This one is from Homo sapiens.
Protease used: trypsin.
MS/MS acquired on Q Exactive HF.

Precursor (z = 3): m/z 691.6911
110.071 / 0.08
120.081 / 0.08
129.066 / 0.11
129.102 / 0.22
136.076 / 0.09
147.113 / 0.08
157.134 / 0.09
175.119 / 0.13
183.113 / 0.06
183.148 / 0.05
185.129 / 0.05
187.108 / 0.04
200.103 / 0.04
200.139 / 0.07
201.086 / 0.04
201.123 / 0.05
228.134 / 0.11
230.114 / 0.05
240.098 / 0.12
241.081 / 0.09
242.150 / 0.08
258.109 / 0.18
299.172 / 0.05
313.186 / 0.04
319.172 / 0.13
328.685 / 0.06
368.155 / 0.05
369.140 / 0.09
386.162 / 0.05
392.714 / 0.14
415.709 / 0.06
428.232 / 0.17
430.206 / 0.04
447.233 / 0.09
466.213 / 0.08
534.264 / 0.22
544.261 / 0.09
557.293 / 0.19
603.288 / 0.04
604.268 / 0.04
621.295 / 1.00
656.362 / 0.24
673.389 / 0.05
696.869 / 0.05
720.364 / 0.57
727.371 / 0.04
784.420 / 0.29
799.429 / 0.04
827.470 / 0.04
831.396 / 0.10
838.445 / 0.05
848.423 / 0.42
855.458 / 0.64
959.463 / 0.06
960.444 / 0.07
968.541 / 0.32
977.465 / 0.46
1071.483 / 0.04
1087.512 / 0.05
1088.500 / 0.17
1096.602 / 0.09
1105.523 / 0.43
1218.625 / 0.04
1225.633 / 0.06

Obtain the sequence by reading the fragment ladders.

The neutral mass is 2072.051 Da for the 3+ precursor at m/z 691.6911.

Stepping through the y ions from the C-terminus, beginning from water plus a proton (19.018):
y1 175.119: +156.101 = R
y3 319.172: +144.053 = a gap that could be G + S
y4 447.233: +128.061 = Q
y5 534.264: +87.031 = S
y6 621.295: +87.031 = S
y7 720.364: +99.069 = V
y8 848.423: +128.059 = Q
y9 977.465: +129.042 = E
y10 1105.523: +128.058 = Q
Step from the final y ion to the whole peptide (MH+): 967.54 = a gap (residues unknown)

With a proton (1.007) as the starting point, the b ladder from the N-terminus reads:
b? 557.293: +556.286 = a gap (residues unknown)
b? 656.362: +99.069 = V
b? 784.420: +128.058 = Q
b? 855.458: +71.038 = A
b? 968.541: +113.083 = L/I
b? 1096.602: +128.061 = Q
b? 1225.633: +129.031 = E

The steps fix {556.286}VQALQEQVSSQ{144.053}R, where a mass stands for residues that they leave open. L = Leu or Ile.

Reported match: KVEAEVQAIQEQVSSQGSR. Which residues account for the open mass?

KVEAE weighs 556.286, for the gap of 556.286.
GS weighs 144.053, for the gap of 144.053.
The whole peptide comes to 2072.050 Da, against 2072.051 measured.

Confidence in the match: confident
Peaks accounted for: 621.30 = y6; 855.46 = b8; 720.36 = y7; 977.47 = y9; 1105.52 = y10; 848.42 = y8; 968.54 = b9; 784.42 = b7; 656.36 = b6; 534.26 = y5; 557.29 = b5; 258.11 = int(QE); 1088.50 = y10-NH3; 428.23 = b8++; 392.71 = b7++; 175.12 = y1; 319.17 = y3; 240.10 = int(QE-H2O); 228.13 = int(VQ); 831.40 = y8-NH3; 544.26 = y10-H2O++; 157.13 = int(AI-CO); 1096.60 = b10; 447.23 = y4; 242.15 = int(IQ); 200.14 = int(VQ-CO); 960.44 = y9-NH3; 328.69 = b6++; 959.46 = y9-H2O; 1225.63 = b11; 415.71 = y8-H2O++; 1087.51 = y10-H2O; 299.17 = int(VQA); 230.11 = int(QE-CO); 185.13 = int(AI); 604.27 = y6-NH3; 313.19 = int(QAI); 430.21 = y4-NH3; 200.10 = int(QA); 201.09 = int(EA); 187.11 = int(VS); 603.29 = y6-H2O